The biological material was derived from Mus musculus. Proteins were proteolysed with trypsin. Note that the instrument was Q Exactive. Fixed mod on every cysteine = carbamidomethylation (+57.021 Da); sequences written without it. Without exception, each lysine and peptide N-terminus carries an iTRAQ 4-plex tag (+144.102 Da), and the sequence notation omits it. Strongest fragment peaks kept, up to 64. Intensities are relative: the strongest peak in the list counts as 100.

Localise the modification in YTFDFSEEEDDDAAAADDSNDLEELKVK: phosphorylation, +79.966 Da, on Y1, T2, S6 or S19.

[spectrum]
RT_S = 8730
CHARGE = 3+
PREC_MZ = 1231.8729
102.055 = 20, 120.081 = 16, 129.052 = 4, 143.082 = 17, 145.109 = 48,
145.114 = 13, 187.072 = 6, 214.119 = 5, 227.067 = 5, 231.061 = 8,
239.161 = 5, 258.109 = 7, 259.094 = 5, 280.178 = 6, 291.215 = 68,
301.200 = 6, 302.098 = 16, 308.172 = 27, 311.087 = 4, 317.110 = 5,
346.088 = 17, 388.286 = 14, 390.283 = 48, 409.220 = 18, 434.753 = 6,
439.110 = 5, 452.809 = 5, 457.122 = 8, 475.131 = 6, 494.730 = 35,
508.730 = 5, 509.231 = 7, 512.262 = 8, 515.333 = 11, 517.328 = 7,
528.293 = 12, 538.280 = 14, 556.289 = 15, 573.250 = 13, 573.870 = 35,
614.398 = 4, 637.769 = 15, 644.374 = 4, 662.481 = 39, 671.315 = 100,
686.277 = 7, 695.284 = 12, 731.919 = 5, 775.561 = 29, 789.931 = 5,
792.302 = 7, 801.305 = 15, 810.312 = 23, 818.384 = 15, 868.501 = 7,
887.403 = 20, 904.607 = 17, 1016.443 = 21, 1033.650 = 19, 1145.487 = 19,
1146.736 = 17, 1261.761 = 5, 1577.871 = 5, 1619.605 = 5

The modification lies on S6, hence YTFDFS[Phospho]EEEDDDAAAADDSNDLEELKVK. With the modification on S6 there is a fit to b2 at 409.220, b4 at 671.315 and b5 at 818.384; with it on T2 there is not. S6, not Y1, is consistent with b1 at 308.172, b2 at 409.220 and b4 at 671.315. S6, not S19, is consistent with y10²⁺ at 731.919 and y11 at 1577.871.

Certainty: 0.99
What each peak is:
671.315,b4
291.215,y1
390.283,y2
145.109,tag ion
662.481,y3
573.870,y7²⁺
775.561,y4
308.172,b1
1016.443,b7-H3PO4
102.055,imm. E
887.403,b6-H3PO4
1033.650,y6
1145.487,b8-H3PO4
409.220,b2
1146.736,y7
904.607,y5
346.088,DDD internal
143.082,AA internal
302.098,DDA internal
120.081,imm. F
818.384,b5
556.289,b3
388.286,y4²⁺
538.280,b3-H2O
528.293,a3
515.333,ELK internal
231.061,DD internal
517.328,y6²⁺
258.109,DAA internal
280.178,a1
475.131,EDDD internal
187.072,DA internal
214.119,AAA internal
1261.761,y8
1619.605,b12-H3PO4
1577.871,y11
317.110,DSN internal
731.919,y10²⁺
452.809,y5²⁺
259.094,EE internal
614.398,ELKV internal
644.374,EELK internal